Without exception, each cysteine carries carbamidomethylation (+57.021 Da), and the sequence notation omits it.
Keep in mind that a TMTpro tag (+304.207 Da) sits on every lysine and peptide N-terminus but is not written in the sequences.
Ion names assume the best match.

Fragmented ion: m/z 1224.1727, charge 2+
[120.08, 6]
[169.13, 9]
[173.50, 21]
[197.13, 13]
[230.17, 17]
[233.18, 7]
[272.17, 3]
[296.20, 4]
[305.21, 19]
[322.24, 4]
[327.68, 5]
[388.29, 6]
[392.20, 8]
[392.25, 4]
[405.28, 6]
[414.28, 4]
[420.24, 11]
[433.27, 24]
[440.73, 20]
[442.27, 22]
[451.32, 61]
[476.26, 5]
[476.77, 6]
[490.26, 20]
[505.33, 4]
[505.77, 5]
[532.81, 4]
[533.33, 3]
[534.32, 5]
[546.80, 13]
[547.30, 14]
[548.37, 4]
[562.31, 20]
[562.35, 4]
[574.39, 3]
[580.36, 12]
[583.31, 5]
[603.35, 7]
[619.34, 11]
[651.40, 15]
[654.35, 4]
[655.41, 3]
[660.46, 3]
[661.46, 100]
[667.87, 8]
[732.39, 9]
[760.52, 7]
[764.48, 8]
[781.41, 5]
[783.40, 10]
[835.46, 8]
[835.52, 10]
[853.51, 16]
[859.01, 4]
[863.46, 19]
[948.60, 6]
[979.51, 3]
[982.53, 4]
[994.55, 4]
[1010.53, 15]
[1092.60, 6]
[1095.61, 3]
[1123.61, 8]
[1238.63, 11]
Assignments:
imm F	120.08
VP-CO internal	169.13
VP internal	197.13
cleaved tag	305.21
a1	405.28
b1	433.27
y1	451.32
a2	534.32
b2	562.31
b3	619.34
y3	661.46
y4	760.52
a5	835.46
b5	863.46
y6	948.60
a6	982.53
b6	1010.53
a7	1095.61
b7	1123.61
b8	1238.63
Best hit: QEGPFFLDFNSTVPIK (confidence 0.99)
Modifications: only the fixed ones | Matched intensity: 50% | Cleavages seen: 11 of 15 | Protein: Calpain-7 (Capn7, Q499T5) | Taxon: Rattus norvegicus

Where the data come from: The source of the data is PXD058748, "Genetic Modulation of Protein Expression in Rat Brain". Species sampled: Rattus norvegicus. Recorded for this sample: material: whole brain. Proteins were cut into peptides with trypsin. Acquired on Orbitrap Fusion with HCD.